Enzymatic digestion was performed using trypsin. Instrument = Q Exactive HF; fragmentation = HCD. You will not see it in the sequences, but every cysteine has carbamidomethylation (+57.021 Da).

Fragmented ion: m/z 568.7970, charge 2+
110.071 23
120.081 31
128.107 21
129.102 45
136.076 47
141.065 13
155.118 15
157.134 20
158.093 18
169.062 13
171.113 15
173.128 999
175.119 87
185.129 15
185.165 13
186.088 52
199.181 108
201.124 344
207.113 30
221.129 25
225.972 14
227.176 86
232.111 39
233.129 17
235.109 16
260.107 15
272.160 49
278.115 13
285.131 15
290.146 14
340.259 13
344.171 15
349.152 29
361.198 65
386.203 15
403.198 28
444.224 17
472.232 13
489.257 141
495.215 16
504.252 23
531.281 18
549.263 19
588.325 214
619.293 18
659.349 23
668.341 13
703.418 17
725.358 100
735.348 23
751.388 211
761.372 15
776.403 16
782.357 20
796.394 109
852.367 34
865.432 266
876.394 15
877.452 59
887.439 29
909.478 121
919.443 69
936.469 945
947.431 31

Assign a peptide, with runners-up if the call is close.
TVANYVQWR
Probability correct: 99%

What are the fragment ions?
136.076  immonium Y
158.093  y1-NH3
171.113  int(VA)
173.128  a2
175.119  y1
186.088  int(AN)
201.124  b2
272.160  b3
278.115  int(NY)
344.171  y2-NH3
349.152  int(ANY)
361.198  y2
386.203  b4
472.232  y3-NH3
489.257  y3
549.263  b5
588.325  y4
751.388  y5
865.432  y6
919.443  y7-NH3
936.469  y7
Looks chimeric with: LIIAGTSAYAR/2 at m/z 568.33, with b2 227.176, b3 340.259, y6 668.341, y7 725.358, y8 796.394, y9 909.478